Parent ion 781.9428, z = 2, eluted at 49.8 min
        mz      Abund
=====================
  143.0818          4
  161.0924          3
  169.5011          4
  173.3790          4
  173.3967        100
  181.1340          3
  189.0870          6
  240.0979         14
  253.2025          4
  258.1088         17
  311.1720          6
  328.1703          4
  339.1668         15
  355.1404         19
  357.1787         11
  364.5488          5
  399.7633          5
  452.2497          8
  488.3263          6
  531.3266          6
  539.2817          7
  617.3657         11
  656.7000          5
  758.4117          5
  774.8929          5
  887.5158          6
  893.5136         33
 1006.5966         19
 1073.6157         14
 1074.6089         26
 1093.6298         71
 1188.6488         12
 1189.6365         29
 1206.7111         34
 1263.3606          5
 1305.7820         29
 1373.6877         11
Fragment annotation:
488.3263: y4
617.3657: y5
893.5136: y7
1006.5966: y8
1093.6298: y9
1206.7111: y10
1305.7820: y11
258.1088: b2
357.1787: b3
240.0979: b2-H2O
339.1668: b3-H2O
452.2497: b4-H2O
539.2817: b5-H2O
Leading candidate: EQVISLLYESLLR
How sure: 99%
Next best: none in contention
Chemical formula: C71H119N17O22
Calculated monoisotopic mass: 1561.8716 Da
Error: -0.3 ppm
Explained intensity: 49%
Backbone bonds with an ion: 7 of 12
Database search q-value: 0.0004
Protein match: Transcription antitermination protein NusB (nusB, A0A0D8FU72)
Order not shown by the fragments: E1-Q2, L7-Y8, S10-R13

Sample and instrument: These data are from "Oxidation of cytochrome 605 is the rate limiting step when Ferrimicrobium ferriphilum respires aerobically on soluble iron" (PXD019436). The sample under study is from Ferrimicrobium acidiphilum DSM 19497. Sample details: run type: fraction series; strain: DSM 19497; material: cells; fraction: basic reverse phase fraction 03. Proteins were cut into peptides with trypsin. Acquisition details: instrument Orbitrap Fusion, fragmentation HCD.